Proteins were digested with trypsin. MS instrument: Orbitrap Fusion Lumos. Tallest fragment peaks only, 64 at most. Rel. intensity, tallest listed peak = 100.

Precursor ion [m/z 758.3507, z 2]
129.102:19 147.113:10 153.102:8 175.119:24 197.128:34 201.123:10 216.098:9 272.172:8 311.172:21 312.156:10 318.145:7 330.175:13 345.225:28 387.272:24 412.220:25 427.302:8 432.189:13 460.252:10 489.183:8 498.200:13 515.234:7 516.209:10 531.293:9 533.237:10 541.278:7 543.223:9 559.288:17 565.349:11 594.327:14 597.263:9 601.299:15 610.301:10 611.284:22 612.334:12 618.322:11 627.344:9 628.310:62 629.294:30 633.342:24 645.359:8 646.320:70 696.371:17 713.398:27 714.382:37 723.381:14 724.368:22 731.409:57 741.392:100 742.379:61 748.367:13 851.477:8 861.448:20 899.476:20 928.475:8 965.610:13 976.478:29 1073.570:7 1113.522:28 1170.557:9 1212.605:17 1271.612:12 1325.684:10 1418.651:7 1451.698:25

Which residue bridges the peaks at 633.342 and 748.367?
For a gap of 115.025, the match is aspartate (D), with residue mass 115.027.

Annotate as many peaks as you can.
- 175.119: y1
- 387.272: y3
- 633.342: y5
- 748.367: y6
- 861.448: y7
- 976.478: y8
- 1170.557: y10
- 1271.612: y11
- 1418.651: y12
- 318.145: a3

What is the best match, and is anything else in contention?
PM[Oxidation]TGHDIDMDLVR
ID confidence: probable

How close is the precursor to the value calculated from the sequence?
Computed m/z 758.3502, giving +0.7 ppm error.